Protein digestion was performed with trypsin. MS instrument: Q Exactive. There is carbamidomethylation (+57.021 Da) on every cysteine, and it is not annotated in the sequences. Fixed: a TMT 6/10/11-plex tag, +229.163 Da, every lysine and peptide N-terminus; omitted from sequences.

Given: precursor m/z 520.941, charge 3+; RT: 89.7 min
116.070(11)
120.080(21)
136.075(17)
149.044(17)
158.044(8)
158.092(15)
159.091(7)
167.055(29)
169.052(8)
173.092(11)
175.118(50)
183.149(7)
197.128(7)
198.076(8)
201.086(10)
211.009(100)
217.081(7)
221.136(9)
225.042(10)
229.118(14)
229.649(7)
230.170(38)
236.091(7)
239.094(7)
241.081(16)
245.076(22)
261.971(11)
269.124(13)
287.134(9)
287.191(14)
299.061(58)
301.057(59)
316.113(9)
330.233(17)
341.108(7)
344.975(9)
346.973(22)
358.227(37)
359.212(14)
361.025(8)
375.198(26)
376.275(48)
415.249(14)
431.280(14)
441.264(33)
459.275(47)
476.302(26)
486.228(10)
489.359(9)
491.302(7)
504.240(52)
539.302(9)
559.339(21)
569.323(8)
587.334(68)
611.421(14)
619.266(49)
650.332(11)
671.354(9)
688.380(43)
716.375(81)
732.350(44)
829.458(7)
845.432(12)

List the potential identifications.
1. GATQQ[Deamidated]ILDEAER: 99%

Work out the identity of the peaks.
158.092: y1-NH3
173.092: internal AT
175.118: y1
201.086: internal EA
217.081: internal DE-CO
229.118: internal LD
230.170: tag ion
245.076: internal DE
287.134: y2-NH3
287.191: b1
316.113: internal DEA
330.233: a2
358.227: b2
375.198: y3
431.280: a3
441.264: b3-H2O
459.275: b3
486.228: y4-H2O
504.240: y4
559.339: a4
569.323: b4-H2O
587.334: b4
619.266: y5
688.380: a5
716.375: b5
732.350: y6
829.458: b6
845.432: y7

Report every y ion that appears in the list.
y1, y3, y4, y5, y6 and y7.